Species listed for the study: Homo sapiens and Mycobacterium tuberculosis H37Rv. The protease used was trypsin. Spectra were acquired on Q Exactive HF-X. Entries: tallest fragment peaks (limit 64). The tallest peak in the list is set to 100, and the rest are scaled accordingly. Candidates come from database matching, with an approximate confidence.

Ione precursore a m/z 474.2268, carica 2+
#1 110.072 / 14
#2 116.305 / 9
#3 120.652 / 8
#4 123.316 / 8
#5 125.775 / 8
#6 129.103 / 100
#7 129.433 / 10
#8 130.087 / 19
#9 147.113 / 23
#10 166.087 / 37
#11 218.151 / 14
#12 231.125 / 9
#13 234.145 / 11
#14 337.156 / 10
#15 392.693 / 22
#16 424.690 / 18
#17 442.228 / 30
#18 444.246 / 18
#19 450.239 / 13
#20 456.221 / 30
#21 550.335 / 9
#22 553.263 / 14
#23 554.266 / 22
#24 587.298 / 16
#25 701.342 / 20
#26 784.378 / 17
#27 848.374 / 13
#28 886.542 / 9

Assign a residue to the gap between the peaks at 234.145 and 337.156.
A residue mass of 103.009, that of cysteine (C), matches the observed gap of 103.011.

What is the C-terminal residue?
K, lysine.

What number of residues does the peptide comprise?
8 residues long.

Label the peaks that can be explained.
110.072 -> imm(H), 129.103 -> y1-H2O, 130.087 -> y1-NH3, 147.113 -> y1, 234.145 -> y2, 337.156 -> y3, 392.693 -> y7-CH4SO^2, 424.690 -> y7^2, 442.228 -> p-CH4SO^2, 450.239 -> y4, 587.298 -> y5, 701.342 -> y6, 784.378 -> y7-CH4SO, 848.374 -> y7

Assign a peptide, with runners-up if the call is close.
VM[+15.9949]NHICSK (very high)